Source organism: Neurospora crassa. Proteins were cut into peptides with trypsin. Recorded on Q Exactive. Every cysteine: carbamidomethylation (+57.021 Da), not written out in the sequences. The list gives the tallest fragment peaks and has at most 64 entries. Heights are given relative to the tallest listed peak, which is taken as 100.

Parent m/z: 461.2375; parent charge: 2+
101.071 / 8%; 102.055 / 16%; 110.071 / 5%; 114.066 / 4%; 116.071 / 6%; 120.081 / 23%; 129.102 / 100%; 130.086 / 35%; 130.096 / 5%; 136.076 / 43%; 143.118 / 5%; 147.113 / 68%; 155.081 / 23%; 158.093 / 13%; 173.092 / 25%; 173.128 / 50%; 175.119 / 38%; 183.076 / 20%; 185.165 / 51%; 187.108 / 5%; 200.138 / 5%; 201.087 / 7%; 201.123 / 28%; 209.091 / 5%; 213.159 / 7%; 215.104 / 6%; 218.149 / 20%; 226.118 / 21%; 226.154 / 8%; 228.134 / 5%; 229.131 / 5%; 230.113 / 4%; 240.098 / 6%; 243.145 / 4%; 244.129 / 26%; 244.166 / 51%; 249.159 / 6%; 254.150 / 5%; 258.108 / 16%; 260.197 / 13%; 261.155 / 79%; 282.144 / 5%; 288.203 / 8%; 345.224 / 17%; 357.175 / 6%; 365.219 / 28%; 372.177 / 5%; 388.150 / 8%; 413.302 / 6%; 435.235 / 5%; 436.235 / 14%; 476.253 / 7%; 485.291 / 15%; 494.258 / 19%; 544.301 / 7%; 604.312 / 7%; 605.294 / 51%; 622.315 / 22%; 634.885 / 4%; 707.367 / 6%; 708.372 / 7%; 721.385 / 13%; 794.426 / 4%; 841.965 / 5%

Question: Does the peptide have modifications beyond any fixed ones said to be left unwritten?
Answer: No reportable modification.

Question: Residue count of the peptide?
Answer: The peptide is 8 residues long.

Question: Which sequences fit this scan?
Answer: EAVQEFAK (99%)

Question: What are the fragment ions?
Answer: {"129.102": "y1-H2O", "147.113": "y1", "605.294": "y5-NH3", "130.086": "y1-NH3", "201.123": "y2-NH3", "365.219": "y3", "173.092": "a2", "120.081": "imm F", "622.315": "y5", "183.076": "b2-H2O", "218.149": "y2", "494.258": "y4", "102.055": "a1", "721.385": "y6", "101.071": "imm Q", "201.087": "b2", "476.253": "y4-H2O", "604.312": "y5-H2O", "357.175": "internal VQE", "282.144": "b3-H2O", "200.138": "y2-H2O"}